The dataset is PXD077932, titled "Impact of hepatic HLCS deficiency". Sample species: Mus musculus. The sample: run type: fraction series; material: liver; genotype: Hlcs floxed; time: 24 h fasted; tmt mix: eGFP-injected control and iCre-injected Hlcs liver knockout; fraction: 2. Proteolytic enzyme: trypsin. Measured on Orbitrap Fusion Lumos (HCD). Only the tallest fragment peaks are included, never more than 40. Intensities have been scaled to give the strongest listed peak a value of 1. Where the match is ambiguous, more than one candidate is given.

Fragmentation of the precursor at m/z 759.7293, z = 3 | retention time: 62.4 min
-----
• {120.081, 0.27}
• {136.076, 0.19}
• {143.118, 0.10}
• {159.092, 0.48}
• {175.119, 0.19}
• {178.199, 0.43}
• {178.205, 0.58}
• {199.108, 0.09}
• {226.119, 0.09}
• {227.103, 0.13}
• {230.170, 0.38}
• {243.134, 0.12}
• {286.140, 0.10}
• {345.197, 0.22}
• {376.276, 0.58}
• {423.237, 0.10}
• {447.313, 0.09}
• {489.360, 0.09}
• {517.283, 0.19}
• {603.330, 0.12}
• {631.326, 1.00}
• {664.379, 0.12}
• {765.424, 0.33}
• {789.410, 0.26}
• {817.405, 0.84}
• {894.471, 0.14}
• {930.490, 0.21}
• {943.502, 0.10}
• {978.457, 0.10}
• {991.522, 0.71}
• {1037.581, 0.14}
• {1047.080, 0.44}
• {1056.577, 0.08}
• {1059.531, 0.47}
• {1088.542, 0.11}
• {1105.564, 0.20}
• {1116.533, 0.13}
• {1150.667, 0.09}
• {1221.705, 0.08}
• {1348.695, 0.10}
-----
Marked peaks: 631.326 = b4, 817.405 = b5, 991.522 = y9, 159.092 = immonium W, 1059.531 = b7, 230.170 = tag ion, 765.424 = y7, 120.081 = immonium F, 789.410 = a5, 345.197 = b1, 930.490 = b6, 1105.564 = y10, 175.119 = y1, 517.283 = b3, 894.471 = y8, 227.103 = int. PE, 603.330 = a4, 243.134 = int. LE, 664.379 = y6, 1088.542 = y10-NH3, 423.237 = y3, 199.108 = int. PE-CO
Interpretation: (+229.16)-DTANWLEINPETGAIFTR
Certainty: 99%
Share of listed intensity explained: 65%
Cleavages seen: 13 of 17
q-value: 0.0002
From protein: Cadherin-1 (Cdh1, P09803)
Location: 530-547
Organism: Mus musculus
Measured neutral mass: 2276.166 Da